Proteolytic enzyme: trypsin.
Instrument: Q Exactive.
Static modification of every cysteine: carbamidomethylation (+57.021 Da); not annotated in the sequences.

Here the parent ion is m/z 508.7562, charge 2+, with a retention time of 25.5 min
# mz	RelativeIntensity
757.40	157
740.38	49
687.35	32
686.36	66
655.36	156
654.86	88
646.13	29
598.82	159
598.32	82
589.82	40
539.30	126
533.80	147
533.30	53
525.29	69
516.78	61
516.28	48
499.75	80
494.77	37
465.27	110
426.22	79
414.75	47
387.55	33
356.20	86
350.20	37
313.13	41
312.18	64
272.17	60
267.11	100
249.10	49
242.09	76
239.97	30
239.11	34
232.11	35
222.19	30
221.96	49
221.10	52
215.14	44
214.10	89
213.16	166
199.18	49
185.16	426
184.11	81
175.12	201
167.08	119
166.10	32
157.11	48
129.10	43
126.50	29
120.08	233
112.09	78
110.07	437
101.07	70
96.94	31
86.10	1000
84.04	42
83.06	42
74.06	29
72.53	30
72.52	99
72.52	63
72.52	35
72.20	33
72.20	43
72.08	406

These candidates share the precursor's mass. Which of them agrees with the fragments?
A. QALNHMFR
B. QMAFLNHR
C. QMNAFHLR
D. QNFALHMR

Best fit: B
The b and y ion matches total 1 for A, 6 for B, 2 for C and 1 for D.

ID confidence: 0.99
Assigned peaks: imm(L/I) (86.10) | imm(H) (110.07) | imm(F) (120.08) | y1+ (175.12) | y6+ (757.40) | y4+ (539.30) | precursor-H2O++ (499.75) | y3+ (426.22) | imm(R-NH3) (112.09) | b2-H2O+ (242.09) | a1+ (101.07) | y5+ (686.36) | y2+ (312.18) | y6-NH3+ (740.38) | y1-H2O+ (157.11) | imm(Q-NH3) (84.04) | b3-H2O+ (313.13) | a2+ (232.11)